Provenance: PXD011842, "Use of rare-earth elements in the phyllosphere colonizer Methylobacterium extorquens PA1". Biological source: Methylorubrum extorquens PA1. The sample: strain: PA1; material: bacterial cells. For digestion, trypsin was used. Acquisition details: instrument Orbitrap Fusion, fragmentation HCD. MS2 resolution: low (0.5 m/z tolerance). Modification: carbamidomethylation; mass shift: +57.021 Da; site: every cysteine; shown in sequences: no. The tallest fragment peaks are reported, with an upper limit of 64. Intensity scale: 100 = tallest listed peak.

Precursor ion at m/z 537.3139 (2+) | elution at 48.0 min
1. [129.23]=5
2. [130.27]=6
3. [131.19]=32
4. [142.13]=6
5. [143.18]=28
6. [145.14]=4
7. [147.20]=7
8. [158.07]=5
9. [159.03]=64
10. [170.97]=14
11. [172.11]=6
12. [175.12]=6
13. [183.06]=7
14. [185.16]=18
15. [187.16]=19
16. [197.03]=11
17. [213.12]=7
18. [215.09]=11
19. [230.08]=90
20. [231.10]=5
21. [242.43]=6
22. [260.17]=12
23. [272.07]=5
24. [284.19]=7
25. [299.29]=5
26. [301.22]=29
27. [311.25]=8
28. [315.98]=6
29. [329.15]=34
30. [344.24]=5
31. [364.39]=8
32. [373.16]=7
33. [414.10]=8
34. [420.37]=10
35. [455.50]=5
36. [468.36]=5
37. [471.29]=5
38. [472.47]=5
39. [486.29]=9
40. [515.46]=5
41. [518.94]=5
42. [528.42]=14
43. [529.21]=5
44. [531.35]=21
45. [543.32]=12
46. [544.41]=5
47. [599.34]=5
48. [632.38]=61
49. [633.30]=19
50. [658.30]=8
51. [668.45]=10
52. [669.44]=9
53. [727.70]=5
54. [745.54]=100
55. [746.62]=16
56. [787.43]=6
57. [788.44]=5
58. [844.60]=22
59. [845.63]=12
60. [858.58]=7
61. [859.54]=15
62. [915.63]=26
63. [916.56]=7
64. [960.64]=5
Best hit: SAAVITGDVLK
Confidence: 99%
Elemental formula: C47H84N12O16; Calculated monoisotopic mass: 1072.6128 Da; Precursor error: +0.4 ppm; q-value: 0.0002; Measured neutral mass: 1072.613 Da
Identified fragments:
1. [129.23]=5 = ?
2. [130.27]=6 = ?
3. [131.19]=32 = a2
4. [142.13]=6 = ?
5. [143.18]=28 = ?
6. [145.14]=4 = ?
7. [147.20]=7 = y1
8. [158.07]=5 = ?
9. [159.03]=64 = b2
10. [170.97]=14 = ?
11. [172.11]=6 = ?
12. [175.12]=6 = ?
13. [183.06]=7 = ?
14. [185.16]=18 = ?
15. [187.16]=19 = ?
16. [197.03]=11 = ?
17. [213.12]=7 = ?
18. [215.09]=11 = ?
19. [230.08]=90 = b3
20. [231.10]=5 = ?
21. [242.43]=6 = ?
22. [260.17]=12 = y2
23. [272.07]=5 = ?
24. [284.19]=7 = ?
25. [299.29]=5 = ?
26. [301.22]=29 = a4
27. [311.25]=8 = b4-H2O
28. [315.98]=6 = ?
29. [329.15]=34 = b4
30. [344.24]=5 = ?
31. [364.39]=8 = ?
32. [373.16]=7 = ?
33. [414.10]=8 = ?
34. [420.37]=10 = ?
35. [455.50]=5 = ?
36. [468.36]=5 = ?
37. [471.29]=5 = ?
38. [472.47]=5 = ?
39. [486.29]=9 = ?
40. [515.46]=5 = ?
41. [518.94]=5 = ?
42. [528.42]=14 = p-H2O 2+
43. [529.21]=5 = ?
44. [531.35]=21 = y5
45. [543.32]=12 = b6
46. [544.41]=5 = b6 isotope
47. [599.34]=5 = ?
48. [632.38]=61 = y6
49. [633.30]=19 = y6 isotope
50. [658.30]=8 = ?
51. [668.45]=10 = ?
52. [669.44]=9 = ?
53. [727.70]=5 = ?
54. [745.54]=100 = y7
55. [746.62]=16 = y7 isotope
56. [787.43]=6 = ?
57. [788.44]=5 = ?
58. [844.60]=22 = y8
59. [845.63]=12 = y8 isotope
60. [858.58]=7 = ?
61. [859.54]=15 = ?
62. [915.63]=26 = y9
63. [916.56]=7 = y9 isotope
64. [960.64]=5 = ?